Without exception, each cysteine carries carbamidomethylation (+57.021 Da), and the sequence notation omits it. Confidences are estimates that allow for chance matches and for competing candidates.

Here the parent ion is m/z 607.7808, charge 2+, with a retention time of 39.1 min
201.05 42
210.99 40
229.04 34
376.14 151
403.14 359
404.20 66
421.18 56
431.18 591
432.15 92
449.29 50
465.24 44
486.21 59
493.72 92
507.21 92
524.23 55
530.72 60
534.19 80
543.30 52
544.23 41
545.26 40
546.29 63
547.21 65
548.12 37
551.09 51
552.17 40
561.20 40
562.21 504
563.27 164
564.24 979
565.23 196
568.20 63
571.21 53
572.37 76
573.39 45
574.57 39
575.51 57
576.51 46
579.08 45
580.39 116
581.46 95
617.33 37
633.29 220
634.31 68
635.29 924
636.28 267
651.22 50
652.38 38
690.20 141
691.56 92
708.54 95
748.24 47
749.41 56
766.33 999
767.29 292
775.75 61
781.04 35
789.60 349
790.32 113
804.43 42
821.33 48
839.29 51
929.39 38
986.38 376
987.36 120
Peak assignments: 201.05 -> a2; 210.99 -> b2-H2O; 229.04 -> b2; 376.14 -> y3; 421.18 -> a4; 431.18 -> b4-H2O; 432.15 -> b4-H2O isotope; 449.29 -> b4; 465.24 -> y8++; 493.72 -> y9++; 507.21 -> y4; 534.19 -> y10-H2O++; 543.30 -> y10++; 546.29 -> y5-H2O; 547.21 -> y5-NH3; 562.21 -> b5-H2O; 563.27 -> b5-H2O isotope; 564.24 -> y5; 565.23 -> y5 isotope; 617.33 -> y6-H2O; 633.29 -> b6-H2O; 634.31 -> b6-H2O isotope; 635.29 -> y6; 636.28 -> y6 isotope; 651.22 -> b6; 690.20 -> b7-H2O; 748.24 -> y7-H2O; 766.33 -> y7; 767.29 -> y7 isotope; 821.33 -> b8-H2O; 839.29 -> b8; 929.39 -> y8; 986.38 -> y9; 987.36 -> y9 isotope
Potential peptides: {"EVGYMAGMTQK": 0.99}
Modifications: none | Elemental formula: C51H83N13O17S2 | Calculated monoisotopic mass: 1213.5471 Da | Mass error: -0.1 ppm | Explained intensity: 75% | Bonds covered: 8 of 10 | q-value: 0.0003 | Residues the ladder does not order: T9-K11

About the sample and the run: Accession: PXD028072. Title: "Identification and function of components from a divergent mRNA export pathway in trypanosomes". The analysed material came from Trypanosoma cruzi Dm28c. The sample: strain: Dm28c; treatment: pull-down bait TcSub2. The peptides come from proteins digested with trypsin. Acquisition instrument: LTQ Orbitrap XL ETD. MS2 resolution: low (0.5 m/z tolerance).